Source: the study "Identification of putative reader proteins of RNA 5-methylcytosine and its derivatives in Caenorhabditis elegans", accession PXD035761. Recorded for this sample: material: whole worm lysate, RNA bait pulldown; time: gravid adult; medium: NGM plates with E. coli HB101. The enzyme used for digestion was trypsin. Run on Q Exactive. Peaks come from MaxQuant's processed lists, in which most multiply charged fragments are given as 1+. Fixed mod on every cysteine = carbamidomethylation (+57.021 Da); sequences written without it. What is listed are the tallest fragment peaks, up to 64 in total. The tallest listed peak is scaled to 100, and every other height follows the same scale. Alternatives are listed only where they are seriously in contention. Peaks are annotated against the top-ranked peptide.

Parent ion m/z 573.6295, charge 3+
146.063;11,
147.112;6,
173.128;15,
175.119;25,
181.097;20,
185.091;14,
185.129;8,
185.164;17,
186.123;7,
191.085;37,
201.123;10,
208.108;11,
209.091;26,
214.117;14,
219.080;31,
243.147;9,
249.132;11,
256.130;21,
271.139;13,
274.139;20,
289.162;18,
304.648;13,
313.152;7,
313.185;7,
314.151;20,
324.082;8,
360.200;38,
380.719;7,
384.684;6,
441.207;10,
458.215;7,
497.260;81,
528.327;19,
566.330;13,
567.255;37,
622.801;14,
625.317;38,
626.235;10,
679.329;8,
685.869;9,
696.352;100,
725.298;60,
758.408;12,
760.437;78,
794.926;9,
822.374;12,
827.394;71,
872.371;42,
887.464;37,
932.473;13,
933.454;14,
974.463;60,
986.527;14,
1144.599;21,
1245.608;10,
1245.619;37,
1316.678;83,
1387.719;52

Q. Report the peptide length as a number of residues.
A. 16 residues in total.

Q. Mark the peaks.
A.
- 147.112: y1 +K
- 528.327: y4 +PQR
- 758.408: y6 +ET
- 887.464: y7 +E
- 986.527: y8 +V
- 1144.599: y10 +GT
- 1245.619: y11 +T
- 1316.678: y12 +A
- 1387.719: y13 +A
- 219.080: b2 +MS
- 314.151: b3-H2O
- 191.085: a2

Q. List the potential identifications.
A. MSLAATGTVEETPQRK (prob. 0.99)

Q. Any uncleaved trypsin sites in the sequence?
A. Yes; the enzyme missed 1, after R15.

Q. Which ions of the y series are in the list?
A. y1, y4, y6, y7, y8, y10, y11, y12 and y13.

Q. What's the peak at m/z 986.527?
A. What appears at m/z 986.527 is y8, namely the last 8 residues (VEETPQRK), charge 1+.

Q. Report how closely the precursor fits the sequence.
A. Compared with the calculated m/z (573.6296), the error amounts to -0.1 ppm.